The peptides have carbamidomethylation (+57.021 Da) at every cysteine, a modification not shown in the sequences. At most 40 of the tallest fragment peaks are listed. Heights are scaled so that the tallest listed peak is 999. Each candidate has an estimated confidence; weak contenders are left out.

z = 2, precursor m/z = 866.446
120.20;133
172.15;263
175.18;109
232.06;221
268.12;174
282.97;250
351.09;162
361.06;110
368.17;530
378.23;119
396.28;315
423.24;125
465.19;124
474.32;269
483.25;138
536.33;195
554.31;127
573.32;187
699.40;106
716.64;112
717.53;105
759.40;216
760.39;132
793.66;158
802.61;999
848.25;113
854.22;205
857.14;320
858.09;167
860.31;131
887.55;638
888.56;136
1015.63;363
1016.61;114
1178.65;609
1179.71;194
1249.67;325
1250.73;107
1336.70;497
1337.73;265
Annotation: 175.18 -> y_1+; 232.06 -> y_2+; 474.32 -> y_4+; 573.32 -> y_5+; 759.40 -> y_6+; 887.55 -> y_8+; 1015.63 -> y_9+; 1178.65 -> y_10+; 1249.67 -> y_11+; 1336.70 -> y_12+; 802.61 -> y_15++; 396.28 -> b_5+; 483.25 -> b_6+; 554.31 -> b_7+; 716.64 -> y_13-H2O++; 793.66 -> y_15-H2O++; 378.23 -> b_5-H2O+; 465.19 -> b_6-H2O+; 536.33 -> b_7-H2O+; 699.40 -> b_8-H2O+; 368.17 -> a_5+; 857.14 -> parent-H2O++; 760.39 -> y_6+ iso1; 888.56 -> y_8+ iso1; 1016.61 -> y_9+ iso1; 1179.71 -> y_10+ iso1; 1250.73 -> y_11+ iso1; 1337.73 -> y_12+ iso1
Peptide: AGPGLSAYQGAWVLEGR, probability 0.99
PTMs: none
Molecular formula: C78H118N22O23
Calculated monoisotopic mass: 1730.8740 Da
From protein: Uncharacterized protein (KEC54_00220, A0AAX3WF49)
Position in protein: 28-44
Protein's organism: Methylorubrum extorquens

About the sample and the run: The biological material was derived from Methylorubrum extorquens PA1. Sample conditions: strain: PA1; material: bacterial cells; setting: in planta (Arabidopsis thaliana phyllosphere). The digest was prepared with trypsin. Spectra were acquired by HCD fragmentation; the instrument was Orbitrap Fusion. Fragment tolerance: 0.5 m/z.